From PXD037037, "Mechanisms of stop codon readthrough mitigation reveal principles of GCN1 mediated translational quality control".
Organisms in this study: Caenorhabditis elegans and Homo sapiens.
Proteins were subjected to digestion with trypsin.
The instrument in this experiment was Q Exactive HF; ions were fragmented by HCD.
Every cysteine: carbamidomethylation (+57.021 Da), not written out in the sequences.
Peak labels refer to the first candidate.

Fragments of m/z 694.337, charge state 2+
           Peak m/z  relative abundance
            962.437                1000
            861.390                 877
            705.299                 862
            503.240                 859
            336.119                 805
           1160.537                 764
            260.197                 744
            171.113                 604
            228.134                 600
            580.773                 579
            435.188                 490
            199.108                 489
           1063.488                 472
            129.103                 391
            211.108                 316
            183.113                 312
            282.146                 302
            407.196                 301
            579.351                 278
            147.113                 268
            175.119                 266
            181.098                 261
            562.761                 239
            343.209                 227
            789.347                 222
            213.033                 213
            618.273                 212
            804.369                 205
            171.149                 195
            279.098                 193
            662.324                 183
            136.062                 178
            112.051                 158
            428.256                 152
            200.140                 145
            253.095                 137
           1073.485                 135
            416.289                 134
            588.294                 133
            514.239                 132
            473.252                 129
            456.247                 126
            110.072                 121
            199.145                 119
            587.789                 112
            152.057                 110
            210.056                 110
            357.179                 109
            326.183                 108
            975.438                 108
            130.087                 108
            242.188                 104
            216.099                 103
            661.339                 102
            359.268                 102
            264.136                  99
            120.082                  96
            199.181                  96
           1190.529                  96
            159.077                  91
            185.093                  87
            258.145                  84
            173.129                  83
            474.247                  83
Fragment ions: TG internal = 159.077; PT-CO internal = 171.113; y1 = 175.119; PT-H2O internal = 181.098; PT internal = 199.108; a2 = 200.140; b2-NH3 = 211.108; b2 = 228.134; TGV internal = 258.145; y3-NH3 = 326.183; y3 = 343.209; PTTG internal = 357.179; PTTGV internal = 456.247; y4 = 503.240; y11^2 = 580.773; y5 = 618.273; y6 = 705.299; y7 = 804.369; y8 = 861.390; y9 = 962.437; y10 = 1063.488; y11 = 1160.537
Candidate: LNPTTGVSDCPAR
Estimated confidence: 99%
Modifications: only the fixed ones | Observed mass: 1386.659 Da | Residues whose order the peaks leave open: L1-N2, P11-A12